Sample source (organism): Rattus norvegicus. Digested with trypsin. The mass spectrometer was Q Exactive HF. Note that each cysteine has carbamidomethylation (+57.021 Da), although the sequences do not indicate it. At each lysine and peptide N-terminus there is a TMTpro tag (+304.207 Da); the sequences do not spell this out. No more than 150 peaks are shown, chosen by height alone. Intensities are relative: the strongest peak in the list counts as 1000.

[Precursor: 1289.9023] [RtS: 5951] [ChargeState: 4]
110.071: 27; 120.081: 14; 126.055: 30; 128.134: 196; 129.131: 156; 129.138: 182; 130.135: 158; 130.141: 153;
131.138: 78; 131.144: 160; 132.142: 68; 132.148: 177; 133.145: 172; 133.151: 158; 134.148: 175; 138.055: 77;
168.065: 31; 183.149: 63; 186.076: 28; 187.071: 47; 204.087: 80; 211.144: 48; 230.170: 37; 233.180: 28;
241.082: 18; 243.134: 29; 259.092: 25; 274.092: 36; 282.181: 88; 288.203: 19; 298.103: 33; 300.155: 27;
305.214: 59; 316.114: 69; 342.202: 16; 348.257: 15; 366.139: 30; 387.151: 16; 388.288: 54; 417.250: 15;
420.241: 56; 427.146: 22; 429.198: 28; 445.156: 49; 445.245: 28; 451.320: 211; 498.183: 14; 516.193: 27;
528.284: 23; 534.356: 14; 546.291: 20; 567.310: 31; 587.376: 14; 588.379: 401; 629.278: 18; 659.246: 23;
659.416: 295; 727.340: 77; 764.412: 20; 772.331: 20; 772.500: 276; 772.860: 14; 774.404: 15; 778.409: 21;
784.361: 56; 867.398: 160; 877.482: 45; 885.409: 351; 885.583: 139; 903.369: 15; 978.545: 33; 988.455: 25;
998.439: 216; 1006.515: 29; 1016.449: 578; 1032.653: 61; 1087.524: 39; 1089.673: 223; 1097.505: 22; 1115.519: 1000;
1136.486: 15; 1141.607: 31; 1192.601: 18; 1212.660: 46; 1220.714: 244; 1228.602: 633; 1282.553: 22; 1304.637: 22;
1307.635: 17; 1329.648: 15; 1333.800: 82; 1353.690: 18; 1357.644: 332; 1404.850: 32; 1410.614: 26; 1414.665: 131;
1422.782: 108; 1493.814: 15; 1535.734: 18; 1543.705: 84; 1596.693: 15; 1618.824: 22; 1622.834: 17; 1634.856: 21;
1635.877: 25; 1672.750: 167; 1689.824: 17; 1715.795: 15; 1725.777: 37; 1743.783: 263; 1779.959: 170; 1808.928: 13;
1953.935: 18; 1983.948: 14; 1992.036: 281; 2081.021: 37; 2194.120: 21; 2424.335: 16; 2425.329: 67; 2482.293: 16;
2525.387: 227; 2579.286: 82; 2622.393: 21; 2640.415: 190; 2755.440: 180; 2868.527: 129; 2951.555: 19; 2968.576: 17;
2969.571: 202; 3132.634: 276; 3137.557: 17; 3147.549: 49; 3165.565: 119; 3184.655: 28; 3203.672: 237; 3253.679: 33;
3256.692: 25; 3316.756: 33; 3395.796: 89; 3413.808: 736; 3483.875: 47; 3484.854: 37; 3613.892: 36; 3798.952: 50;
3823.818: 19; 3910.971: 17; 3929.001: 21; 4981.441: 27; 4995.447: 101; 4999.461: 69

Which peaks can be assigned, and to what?
451.320 y1 | 588.379 y2 | 659.416 y3 | 772.500 y4 | 885.583 y5 | 1032.653 y6 | 1089.673 y7 | 1220.714 y8 | 1333.800 y9 | 1779.959 y14 | 1992.036 y16 | 2424.335 y17 | 2525.387 y18 | 2640.415 y19 | 2755.440 y20 | 2868.527 y21 | 2969.571 y22 | 3132.634 y23 | 3203.672 y24 | 3316.756 y25 | 3413.808 y26 | 3613.892 y28 | 3929.001 y31 | 420.241 b1 | 567.310 b2 | 727.340 b3 | 784.361 b4 | 885.409 b5 | 1016.449 b6 | 1115.519 b7 | 1228.602 b8 | 1357.644 b9 | 1414.665 b10 | 1543.705 b11 | 1672.750 b12 | 1743.783 b13 | 1953.935 b15 | 3165.565 b23 | 3823.818 b30 | 2622.393 y19-H2O | 2951.555 y22-H2O | 3395.796 y26-H2O | 3910.971 y31-H2O | 867.398 b5-H2O | 998.439 b6-H2O | 1097.505 b7-H2O | 1725.777 b13-H2O | 3147.549 b23-H2O | 988.455 a6 | 1087.524 a7 | 1329.648 a9 | 1715.795 a13 | 3137.557 a23 | 183.149 int PI-CO | 187.071 int EG | 211.144 int PI | 241.082 int EE-H2O | 243.134 int IE | 259.092 int EE | 282.181 int API | 298.103 int EGE-H2O | 300.155 int IEG | 316.114 int EGE | 342.202 int VIE | 387.151 int GEEA | 429.198 int IEGE | 445.156 int EGEE | 445.245 int TMVI | 534.356 int TK | 546.291 int PIAYT | 764.412 int DDTK | 110.071 H immonium | 120.081 F immonium | 305.214 whole tag | 128.134 reporter ion | 129.131 reporter ion | 129.138 reporter ion | 130.135 reporter ion | 130.141 reporter ion | 131.138 reporter ion | 131.144 reporter ion | 132.142 reporter ion | 132.148 reporter ion | 133.145 reporter ion | 133.151 reporter ion | 134.148 reporter ion

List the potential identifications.
DFCGTMVIEGEEAPIAYTLDDTKPDGSCAAIMGFILAHK
Probability correct: 0.99

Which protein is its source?
Amine oxidase [flavin-containing] B (Maob, P19643), residues 310 to 348.

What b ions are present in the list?
b1, b2, b3, b4, b5, b6, b7, b8, b9, b10, b11, b12, b13, b15, b23 and b30.

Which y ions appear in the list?
y1, y2, y3, y4, y5, y6, y7, y8, y9, y14, y16, y17, y18, y19, y20, y21, y22, y23, y24, y25, y26, y28 and y31.